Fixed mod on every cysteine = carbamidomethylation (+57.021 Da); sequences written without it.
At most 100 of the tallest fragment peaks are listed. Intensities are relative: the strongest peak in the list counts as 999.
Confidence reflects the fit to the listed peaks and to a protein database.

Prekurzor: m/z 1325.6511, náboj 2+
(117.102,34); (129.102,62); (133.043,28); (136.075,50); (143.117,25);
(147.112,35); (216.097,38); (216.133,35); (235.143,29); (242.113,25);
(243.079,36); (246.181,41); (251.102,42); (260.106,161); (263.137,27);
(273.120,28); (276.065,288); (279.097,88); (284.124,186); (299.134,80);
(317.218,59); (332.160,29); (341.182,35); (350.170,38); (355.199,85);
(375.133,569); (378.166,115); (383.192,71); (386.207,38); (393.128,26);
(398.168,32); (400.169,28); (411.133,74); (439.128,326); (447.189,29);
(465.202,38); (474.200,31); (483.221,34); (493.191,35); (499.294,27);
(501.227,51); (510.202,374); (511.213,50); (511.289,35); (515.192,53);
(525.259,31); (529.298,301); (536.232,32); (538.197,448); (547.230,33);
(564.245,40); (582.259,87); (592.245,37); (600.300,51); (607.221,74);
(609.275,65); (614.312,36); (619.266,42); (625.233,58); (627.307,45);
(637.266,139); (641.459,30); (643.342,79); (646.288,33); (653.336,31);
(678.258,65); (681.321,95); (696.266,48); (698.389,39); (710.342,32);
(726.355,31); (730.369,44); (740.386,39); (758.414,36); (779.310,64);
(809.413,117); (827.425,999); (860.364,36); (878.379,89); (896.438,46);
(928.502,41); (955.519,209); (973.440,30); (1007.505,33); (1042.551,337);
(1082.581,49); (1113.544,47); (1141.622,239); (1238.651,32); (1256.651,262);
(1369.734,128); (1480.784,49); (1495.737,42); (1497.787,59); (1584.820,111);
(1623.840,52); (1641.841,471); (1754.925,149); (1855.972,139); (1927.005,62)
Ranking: {"VCDYVSATIGSQIDVSKPSNPDAVK": "99%"}
Modified residues: only the fixed ones; Error: -3.0 ppm; Share of listed intensity explained: 77%; Bond coverage: 22 of 24; Source protein: Eukaryotic porin protein (TGME49_263300, A0A125YUK0); Precursor neutral mass: 2649.288 Da; Residues whose order the peaks leave open: V1-C2, P21-D22
Peak annotations: 129.102 y1-H2O, 133.043 imm(C(cam)), 136.075 imm(Y), 147.112 y1, 216.097 internal SQ, 216.133 internal SK, 235.143 internal YV-CO, 246.181 y2, 251.102 internal DY-CO, 260.106 b2, 263.137 internal YV, 273.120 internal GSQ, 276.065 internal CD, 279.097 internal DY, 284.124 internal PDA, 299.134 internal PSN, 317.218 y3, 332.160 internal YVS-H2O, 350.170 internal YVS, 375.133 b3, 378.166 internal DYV, 383.192 internal PDAV, 398.168 internal NPDA, 439.128 internal CDY, 510.202 a4, 511.213 internal PSNPD, 511.289 y5-H2O, 529.298 y5, 538.197 b4, 637.266 b5, 643.342 y6, 730.369 y7, 740.386 y14-H2O(2+), 809.413 y8-H2O, 827.425 y8, 878.379 b8-H2O, 955.519 y9, 1042.551 y10, 1141.622 y11, 1256.651 y12, 1369.734 y13, 1497.787 y14, 1584.820 y15, 1623.840 y16-H2O, 1641.841 y16, 1754.925 y17, 1855.972 y18, 1927.005 y19

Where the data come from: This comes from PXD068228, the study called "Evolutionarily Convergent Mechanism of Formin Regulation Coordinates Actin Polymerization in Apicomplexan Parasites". This one is from Toxoplasma gondii ME49. Sample details: strain: ME49; extract: in-gel tryptic digest. Proteolysis was carried out with trypsin. MS used: Orbitrap Eclipse.